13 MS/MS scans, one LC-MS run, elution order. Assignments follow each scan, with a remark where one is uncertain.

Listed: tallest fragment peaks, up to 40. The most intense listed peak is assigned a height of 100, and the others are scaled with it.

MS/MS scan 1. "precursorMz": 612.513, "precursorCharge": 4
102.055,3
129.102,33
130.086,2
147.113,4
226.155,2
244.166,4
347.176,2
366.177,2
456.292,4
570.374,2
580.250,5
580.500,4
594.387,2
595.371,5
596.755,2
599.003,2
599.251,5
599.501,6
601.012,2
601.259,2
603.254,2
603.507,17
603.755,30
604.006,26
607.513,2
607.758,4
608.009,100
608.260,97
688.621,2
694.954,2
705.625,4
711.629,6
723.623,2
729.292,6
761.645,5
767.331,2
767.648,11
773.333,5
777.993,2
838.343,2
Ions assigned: nothing assigned
Top hit: no reliable match

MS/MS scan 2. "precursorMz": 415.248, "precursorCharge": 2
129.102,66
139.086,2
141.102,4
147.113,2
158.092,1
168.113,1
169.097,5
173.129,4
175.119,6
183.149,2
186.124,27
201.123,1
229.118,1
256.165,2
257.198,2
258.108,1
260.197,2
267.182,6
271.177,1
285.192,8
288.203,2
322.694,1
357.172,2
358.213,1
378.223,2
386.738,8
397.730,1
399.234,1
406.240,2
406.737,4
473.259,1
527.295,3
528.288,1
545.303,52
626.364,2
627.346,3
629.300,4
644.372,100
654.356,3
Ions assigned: {"158.092": "y1-NH3+", "168.113": "b2-H2O+", "169.097": "b2-NH3+", "175.119": "y1+", "186.124": "b2+", "201.123": "internal-VE-CO", "229.118": "internal-VE", "257.198": "a3+", "258.108": "internal-EQ", "267.182": "b3-H2O+", "271.177": "y2-NH3+", "285.192": "b3+", "288.203": "y2+", "322.694": "y5++", "378.223": "y6-NH3++", "386.738": "y6++", "399.234": "y3-NH3+", "406.240": "prec-H2O++", "406.737": "prec-NH3++", "527.295": "y4-H2O+", "545.303": "y4+", "626.364": "y5-H2O+", "627.346": "y5-NH3+", "644.372": "y5+"}
Top hit: GKVEQIR, good
Modified residues: none

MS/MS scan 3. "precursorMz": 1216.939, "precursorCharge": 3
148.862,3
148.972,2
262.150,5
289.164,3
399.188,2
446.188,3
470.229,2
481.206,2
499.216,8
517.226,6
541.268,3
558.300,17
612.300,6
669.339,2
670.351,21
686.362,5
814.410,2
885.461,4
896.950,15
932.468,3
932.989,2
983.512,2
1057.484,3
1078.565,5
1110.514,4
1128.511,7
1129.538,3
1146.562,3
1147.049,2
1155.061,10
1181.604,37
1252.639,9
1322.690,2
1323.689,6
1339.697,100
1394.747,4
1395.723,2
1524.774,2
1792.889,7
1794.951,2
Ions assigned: nothing assigned
Top hit: no confident match

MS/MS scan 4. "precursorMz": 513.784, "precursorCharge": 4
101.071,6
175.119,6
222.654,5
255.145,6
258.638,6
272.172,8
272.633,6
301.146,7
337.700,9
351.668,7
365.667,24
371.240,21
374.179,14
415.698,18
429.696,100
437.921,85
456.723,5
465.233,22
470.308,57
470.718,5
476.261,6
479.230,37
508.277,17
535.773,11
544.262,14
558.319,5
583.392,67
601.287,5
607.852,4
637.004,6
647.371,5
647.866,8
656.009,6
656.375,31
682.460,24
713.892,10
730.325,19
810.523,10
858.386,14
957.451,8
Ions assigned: {"101.071": "Imm-Q", "175.119": "y1+", "255.145": "y2-NH3+", "272.172": "y2+", "371.240": "y3+", "470.308": "y4+", "583.392": "y5+"}
Top hit: DAANRKKELEEQGLVVPR, good
Modified residues: none

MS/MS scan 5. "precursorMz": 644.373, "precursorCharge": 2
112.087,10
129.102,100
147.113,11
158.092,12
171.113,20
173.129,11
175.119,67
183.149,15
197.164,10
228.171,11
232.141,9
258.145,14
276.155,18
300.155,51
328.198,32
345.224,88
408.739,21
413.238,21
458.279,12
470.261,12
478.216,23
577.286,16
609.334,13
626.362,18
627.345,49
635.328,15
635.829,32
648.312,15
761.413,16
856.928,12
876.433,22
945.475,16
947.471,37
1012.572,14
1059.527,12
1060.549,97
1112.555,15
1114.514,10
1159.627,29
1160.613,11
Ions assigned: nothing assigned
Top hit: no confident match
Some peaks fit a peptide that may have been co-isolated: KVLADLAVSDEK (2+, m/z 644.37): y1+ 147.113, b2+ 228.171, y2+ 276.155, y4+ 478.216, y5+ 577.286, y8+ 876.433, y9+ 947.471, b10+ 1012.572, y10+ 1060.549, y11+ 1159.627

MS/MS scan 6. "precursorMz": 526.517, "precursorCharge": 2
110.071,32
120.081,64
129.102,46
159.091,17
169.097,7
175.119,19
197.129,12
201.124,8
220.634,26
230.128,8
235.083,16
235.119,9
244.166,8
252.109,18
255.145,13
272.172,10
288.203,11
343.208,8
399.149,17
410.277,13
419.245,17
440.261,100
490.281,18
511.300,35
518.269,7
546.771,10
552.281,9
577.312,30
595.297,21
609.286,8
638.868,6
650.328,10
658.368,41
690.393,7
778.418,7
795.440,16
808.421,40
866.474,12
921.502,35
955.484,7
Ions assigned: nothing assigned
Top hit: none found
Some peaks fit a peptide that may have been co-isolated: KAPLPADDLFAPAPR (3+, m/z 526.96): y1+ 175.119, y2+ 272.172, y3+ 343.208, b4+ 410.277, y4+ 440.261, y5+ 511.300, y6+ 658.368, b8+ 808.421, b9+ 921.502

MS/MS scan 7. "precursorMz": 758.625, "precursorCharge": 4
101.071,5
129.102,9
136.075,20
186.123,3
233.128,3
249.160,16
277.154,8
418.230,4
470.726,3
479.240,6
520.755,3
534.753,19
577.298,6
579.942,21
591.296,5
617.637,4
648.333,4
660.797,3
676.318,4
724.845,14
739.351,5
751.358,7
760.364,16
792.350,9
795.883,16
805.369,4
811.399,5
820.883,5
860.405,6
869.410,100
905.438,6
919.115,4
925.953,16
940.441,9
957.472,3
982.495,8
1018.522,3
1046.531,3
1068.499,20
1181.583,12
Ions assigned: nothing assigned
Top hit: not identified

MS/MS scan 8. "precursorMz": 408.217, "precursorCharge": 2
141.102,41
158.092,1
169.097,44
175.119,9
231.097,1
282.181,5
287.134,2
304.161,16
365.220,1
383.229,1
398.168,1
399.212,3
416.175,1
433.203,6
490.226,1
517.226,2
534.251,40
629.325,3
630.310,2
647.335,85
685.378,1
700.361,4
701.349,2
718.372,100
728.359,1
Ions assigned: {"158.092": "y1-NH3+", "175.119": "y1+", "399.212": "prec-H2O++"}
Top hit: RACPAAAR, speculative

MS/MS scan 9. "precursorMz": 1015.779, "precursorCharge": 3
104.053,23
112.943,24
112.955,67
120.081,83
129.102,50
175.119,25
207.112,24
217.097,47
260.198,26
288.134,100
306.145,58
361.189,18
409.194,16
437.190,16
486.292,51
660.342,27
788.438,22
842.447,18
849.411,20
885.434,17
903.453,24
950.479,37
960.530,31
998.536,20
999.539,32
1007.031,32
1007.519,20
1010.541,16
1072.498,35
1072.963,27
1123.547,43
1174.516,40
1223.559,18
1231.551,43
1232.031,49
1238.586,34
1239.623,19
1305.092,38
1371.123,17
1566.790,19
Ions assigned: nothing assigned
Top hit: unidentified

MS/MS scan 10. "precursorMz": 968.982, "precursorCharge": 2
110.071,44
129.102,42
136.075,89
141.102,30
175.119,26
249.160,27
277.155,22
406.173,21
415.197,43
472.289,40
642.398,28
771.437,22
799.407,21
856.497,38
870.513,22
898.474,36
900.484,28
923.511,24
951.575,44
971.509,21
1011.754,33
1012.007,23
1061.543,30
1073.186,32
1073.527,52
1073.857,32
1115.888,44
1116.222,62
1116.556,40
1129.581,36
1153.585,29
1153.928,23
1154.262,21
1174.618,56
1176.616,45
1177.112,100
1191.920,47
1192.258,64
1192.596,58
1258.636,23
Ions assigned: nothing assigned
Top hit: none found

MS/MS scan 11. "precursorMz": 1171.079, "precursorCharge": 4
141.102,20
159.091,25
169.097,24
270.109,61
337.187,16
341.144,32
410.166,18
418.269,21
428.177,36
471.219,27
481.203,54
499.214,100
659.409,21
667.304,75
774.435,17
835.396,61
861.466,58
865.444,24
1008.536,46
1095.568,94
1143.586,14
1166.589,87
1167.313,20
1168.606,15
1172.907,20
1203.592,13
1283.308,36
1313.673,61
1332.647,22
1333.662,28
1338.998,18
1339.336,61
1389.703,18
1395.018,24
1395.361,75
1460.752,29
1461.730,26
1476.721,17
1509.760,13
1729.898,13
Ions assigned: nothing assigned
Top hit: none found

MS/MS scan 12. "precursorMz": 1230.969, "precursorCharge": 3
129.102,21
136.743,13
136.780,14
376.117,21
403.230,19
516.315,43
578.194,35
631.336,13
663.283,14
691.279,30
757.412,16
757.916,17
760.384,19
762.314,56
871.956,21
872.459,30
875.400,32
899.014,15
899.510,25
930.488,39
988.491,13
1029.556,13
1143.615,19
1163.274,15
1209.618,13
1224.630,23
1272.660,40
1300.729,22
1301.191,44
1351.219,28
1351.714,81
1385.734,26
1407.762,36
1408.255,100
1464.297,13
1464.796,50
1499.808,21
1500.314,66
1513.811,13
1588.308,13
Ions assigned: nothing assigned
Top hit: not identified
Some peaks fit a peptide that may have been co-isolated: AMMEDIAILTGGKCITEDLGIKLENVGIEDLGQAK (3+, m/z 1230.30): y4+ 403.230, y5+ 516.315, b5+ 578.194, y6+ 631.336, b6+ 691.279, y7+ 760.384, b7+ 762.314, b8+ 875.400, y9+ 930.488, y10+ 1029.556, y13+ 1385.734

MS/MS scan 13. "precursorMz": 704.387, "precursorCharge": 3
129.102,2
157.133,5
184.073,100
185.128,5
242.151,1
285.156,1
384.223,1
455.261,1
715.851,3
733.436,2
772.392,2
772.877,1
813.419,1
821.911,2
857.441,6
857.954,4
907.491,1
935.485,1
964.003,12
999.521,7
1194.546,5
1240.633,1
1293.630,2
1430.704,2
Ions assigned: nothing assigned
Top hit: none found

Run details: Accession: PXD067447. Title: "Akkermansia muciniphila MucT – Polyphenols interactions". In terms of species, the sample is from Akkermansia muciniphila ATCC BAA-835. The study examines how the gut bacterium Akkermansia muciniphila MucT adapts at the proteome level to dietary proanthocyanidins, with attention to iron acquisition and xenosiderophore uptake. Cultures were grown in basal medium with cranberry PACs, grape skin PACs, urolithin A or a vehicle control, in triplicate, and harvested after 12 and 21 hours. Sample conditions: strain: MucT (ATCC BAA-835); material: cells; medium: basal medium; treatment: vehicle control; time: 21 h. For digestion, trypsin was used. Precursors were fragmented using HCD; instrument: Orbitrap Exploris 480.